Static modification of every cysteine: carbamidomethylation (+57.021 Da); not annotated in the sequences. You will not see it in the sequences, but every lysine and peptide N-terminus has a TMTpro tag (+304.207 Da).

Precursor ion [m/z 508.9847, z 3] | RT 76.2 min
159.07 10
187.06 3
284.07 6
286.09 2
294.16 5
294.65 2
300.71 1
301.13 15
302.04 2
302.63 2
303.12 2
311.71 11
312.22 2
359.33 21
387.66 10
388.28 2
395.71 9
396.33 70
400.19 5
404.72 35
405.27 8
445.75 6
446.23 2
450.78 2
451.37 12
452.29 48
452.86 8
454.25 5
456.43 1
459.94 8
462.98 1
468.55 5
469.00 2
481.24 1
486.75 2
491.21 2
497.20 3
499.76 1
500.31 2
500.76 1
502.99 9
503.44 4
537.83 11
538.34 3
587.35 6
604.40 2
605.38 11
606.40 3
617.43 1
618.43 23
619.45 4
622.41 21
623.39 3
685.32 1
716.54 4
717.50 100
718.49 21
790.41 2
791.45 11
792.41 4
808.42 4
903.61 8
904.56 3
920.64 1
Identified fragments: y(1) +K = 451.37, y(3) +NG = 622.41, y(3)^2 = 311.71, y(4) +W = 808.42, y(4)^2 = 404.72, y(5)^2 +V = 454.25, b(3) +ITV = 618.43, b(4) +V = 717.50, b(4)^2 = 359.33, b(5) +W = 903.61, b(5)^2 = 452.29, b(7)^2 +NG = 537.83, y(3)-H2O = 604.40, y(3)-NH3 = 605.38, y(4)-NH3 = 791.45, b(6)-H2O^2 = 500.31, precursor-H2O^3 = 502.99, W immonium = 159.07, y(3)-NH3 13C = 606.40, b(3) 13C = 619.45, y(3) 13C = 623.39, b(4) 13C = 718.49, y(4)-NH3 13C = 792.41, b(5) 13C = 904.56
What it could be:
1) ITVVWNGK, probability 0.99
PTMs: only the fixed ones; Molecular formula: C59[13C]14H119N13[15N]4O17; Mass error: +0.1 ppm; Matched intensity: 64%; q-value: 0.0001; Source protein: Putative large multi-functional protein (KY5_0679, A0A291Q2I4); Species: Streptomyces formicae; Precursor neutral mass: 1523.932 Da; Residues the ladder does not order: I1-V3, N6-G7

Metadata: The sample under study is from Streptomyces formicae. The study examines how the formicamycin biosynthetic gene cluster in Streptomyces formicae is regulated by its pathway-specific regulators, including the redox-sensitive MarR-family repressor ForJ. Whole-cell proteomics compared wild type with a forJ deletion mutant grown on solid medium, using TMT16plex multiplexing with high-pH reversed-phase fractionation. Sample conditions: material: whole-cell biomass; medium: SFM agar; time: 5 days growth. Digested with trypsin. Acquisition: CID on Orbitrap Eclipse. Fragment masses are of low resolution, good to about 0.5 m/z.